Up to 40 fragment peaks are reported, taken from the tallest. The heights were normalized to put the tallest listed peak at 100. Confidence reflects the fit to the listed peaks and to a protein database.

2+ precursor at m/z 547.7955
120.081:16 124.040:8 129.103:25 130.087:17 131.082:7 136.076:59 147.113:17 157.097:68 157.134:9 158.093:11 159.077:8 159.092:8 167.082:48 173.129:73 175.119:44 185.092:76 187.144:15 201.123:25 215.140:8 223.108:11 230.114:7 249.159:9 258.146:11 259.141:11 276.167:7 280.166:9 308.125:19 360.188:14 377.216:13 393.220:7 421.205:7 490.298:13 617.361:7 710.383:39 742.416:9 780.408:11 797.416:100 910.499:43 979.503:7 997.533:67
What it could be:
1) PSISGYITTR (very high)
Elemental formula: C48H79N13O16
Theoretical neutral mass: 1093.5768 Da
Matched intensity: 81%
Bond coverage: 8 of 9
Order taken from the database: G5-Y6
Annotation:
120.081 16 n/a
124.040 8 n/a
129.103 25 n/a
130.087 17 n/a
131.082 7 n/a
136.076 59 Y immonium
147.113 17 n/a
157.097 68 a2
157.134 9 n/a
158.093 11 y1-NH3
159.077 8 n/a
159.092 8 n/a
167.082 48 b2-H2O
173.129 73 internal SI-CO
175.119 44 y1
185.092 76 b2
187.144 15 internal IT-CO
201.123 25 internal SI
215.140 8 internal IT
223.108 11 n/a
230.114 7 n/a
249.159 9 n/a
258.146 11 internal ISG
259.141 11 y2-NH3
276.167 7 y2
280.166 9 b3-H2O
308.125 19 internal SGY
360.188 14 y3-NH3
377.216 13 y3
393.220 7 n/a
421.205 7 internal ISGY
490.298 13 y4
617.361 7 n/a
710.383 39 y6
742.416 9 n/a
780.408 11 n/a
797.416 100 y7
910.499 43 y8
979.503 7 n/a
997.533 67 y9

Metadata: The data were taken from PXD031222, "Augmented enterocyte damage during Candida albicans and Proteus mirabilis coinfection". Species in the dataset: Candida albicans and Proteus mirabilis HI4320. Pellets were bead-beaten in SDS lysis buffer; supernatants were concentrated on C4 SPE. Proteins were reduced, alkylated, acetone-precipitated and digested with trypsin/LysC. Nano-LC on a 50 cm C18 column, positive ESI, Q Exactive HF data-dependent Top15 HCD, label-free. Conditions of this sample: strain: HI4320; medium: KBM cell culture medium; treatment: none (unconditioned medium); time: 5 h. Digestion was done with trypsin. For these measurements the instrument was Q Exactive HF.